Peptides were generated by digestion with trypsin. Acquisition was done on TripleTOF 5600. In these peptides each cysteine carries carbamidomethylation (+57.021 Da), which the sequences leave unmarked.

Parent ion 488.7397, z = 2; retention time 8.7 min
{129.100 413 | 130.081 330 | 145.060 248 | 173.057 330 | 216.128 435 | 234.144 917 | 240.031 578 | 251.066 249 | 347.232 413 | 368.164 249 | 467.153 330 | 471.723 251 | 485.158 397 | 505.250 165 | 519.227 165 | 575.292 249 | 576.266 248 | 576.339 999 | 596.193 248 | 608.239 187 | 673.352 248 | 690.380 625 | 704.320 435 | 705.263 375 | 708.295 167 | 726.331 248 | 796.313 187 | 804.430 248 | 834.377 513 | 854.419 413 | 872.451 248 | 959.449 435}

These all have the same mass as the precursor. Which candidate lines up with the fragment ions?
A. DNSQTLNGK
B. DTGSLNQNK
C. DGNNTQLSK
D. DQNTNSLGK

C, which is DGNNTQLSK. Number of matched b and y ions: 0 for A, 0 for B, 6 for C and 0 for D.

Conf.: very high
Fragment ions: {"a2": 145.06, "b2": 173.06, "y2": 234.14, "y3": 347.23, "y5": 576.34, "y6-NH3": 673.35, "y6": 690.38, "y7": 804.43}